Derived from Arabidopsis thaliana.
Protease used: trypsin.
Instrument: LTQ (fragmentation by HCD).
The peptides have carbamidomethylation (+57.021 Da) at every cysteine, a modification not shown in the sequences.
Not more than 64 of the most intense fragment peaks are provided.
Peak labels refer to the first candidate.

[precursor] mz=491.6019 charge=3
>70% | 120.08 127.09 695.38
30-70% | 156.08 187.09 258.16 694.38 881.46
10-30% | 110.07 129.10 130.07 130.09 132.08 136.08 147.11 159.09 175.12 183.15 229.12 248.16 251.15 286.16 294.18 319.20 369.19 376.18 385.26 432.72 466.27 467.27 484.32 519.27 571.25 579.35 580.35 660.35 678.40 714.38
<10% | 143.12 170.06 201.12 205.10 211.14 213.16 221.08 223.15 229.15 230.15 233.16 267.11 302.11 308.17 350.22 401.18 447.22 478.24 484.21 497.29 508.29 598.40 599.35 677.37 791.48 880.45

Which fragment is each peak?
y1+ (175.12), y3+ (385.26), y4+ (484.32), y5+ (599.35), y6+ (714.38), b2+ (251.15), b3+ (350.22), b4+ (497.29), b5+ (660.35), a2+ (223.15), immonium H (110.07), immonium F (120.08), immonium Y (136.08)

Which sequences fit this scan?
HIVFYVDDVPIR
Match confidence: secure, 99%
Probably mixed in: VWDLFATK, charge 2, m/z 490.27; its peaks: y1+ (147.11), y2+ (248.16), b2+ (286.16), y3+ (319.20), b3+ (401.18), y4+ (466.27), y5+ (579.35), y6+ (694.38), y7+ (880.45)